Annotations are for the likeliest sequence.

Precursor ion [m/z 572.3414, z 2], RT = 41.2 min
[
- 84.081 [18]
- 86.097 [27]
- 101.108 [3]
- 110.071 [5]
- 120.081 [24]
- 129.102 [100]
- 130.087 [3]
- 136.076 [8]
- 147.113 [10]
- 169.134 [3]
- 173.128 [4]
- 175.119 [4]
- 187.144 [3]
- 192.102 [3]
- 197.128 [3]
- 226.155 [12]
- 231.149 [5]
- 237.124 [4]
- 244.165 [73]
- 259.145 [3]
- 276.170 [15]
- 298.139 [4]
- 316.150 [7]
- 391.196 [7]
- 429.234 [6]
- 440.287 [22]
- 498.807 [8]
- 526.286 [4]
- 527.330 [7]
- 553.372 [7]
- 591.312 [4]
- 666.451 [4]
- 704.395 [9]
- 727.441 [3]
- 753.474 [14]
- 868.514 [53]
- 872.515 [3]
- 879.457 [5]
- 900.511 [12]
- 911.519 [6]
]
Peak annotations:
147.11  y1 +K
244.17  y2 +P
440.29  y4 +PV
553.37  y5 +L
666.45  y6 +L
753.47  y7 +S
868.51  y8 +D
498.81  y9^2+ +K
276.17  b2 +FK
391.20  b3 +D
591.31  b5 +SL
704.40  b6 +L
900.51  b8 +PV
129.10  y1-H2O
130.09  y1-NH3
226.16  y2-H2O
259.15  b2-NH3
169.13  PV-CO internal
197.13  PV internal
298.14  DSL-H2O internal
316.15  DSL internal
429.23  DSLL internal
84.08  immonium K-NH3
86.10  immonium L/I
101.11  immonium K
120.08  immonium F
Candidate sequences:
1. FKDSLLPVPK - almost certain, 99%
Mass error: -1.5 ppm
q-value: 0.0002
Protein match: UTP--glucose-1-phosphate uridylyltransferase (SMACR_04810, A0A8S8ZWD4)
Residues: 213-222
Measured neutral mass: 1142.668 Da
Termini: one end was not made by the enzyme
Residues whose order the peaks leave open: P7-V8

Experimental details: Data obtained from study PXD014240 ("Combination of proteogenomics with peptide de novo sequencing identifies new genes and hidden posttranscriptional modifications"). Sample: Sordaria macrospora. Proteolytic enzyme: trypsin.